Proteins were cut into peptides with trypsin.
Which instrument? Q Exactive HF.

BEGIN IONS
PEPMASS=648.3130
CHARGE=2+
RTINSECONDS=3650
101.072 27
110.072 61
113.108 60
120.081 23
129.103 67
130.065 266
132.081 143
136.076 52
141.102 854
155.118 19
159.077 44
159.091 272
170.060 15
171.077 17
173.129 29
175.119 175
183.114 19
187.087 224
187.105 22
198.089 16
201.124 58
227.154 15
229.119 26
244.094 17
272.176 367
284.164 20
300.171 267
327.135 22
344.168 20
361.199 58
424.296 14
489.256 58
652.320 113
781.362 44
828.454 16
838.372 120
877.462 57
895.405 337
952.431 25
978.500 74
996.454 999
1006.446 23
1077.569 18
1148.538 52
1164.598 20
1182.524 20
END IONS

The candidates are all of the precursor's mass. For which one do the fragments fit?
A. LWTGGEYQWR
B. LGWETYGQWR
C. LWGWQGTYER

Which one? A, LWTGGEYQWR. The number of matched b and y ions is 9 for A, 4 for B and 4 for C.

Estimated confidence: 99%
Peaks accounted for: y1 at 175.119, y2 at 361.199, y3 at 489.256, y4 at 652.320, y5 at 781.362, y7 at 895.405, y8 at 996.454, y9 at 1182.524, b2 at 300.171, y2-17 at 344.168, a2 at 272.176, int(TG) at 159.077, int(GGE) at 244.094, imm(Q) at 101.072, imm(Y) at 136.076, imm(W) at 159.091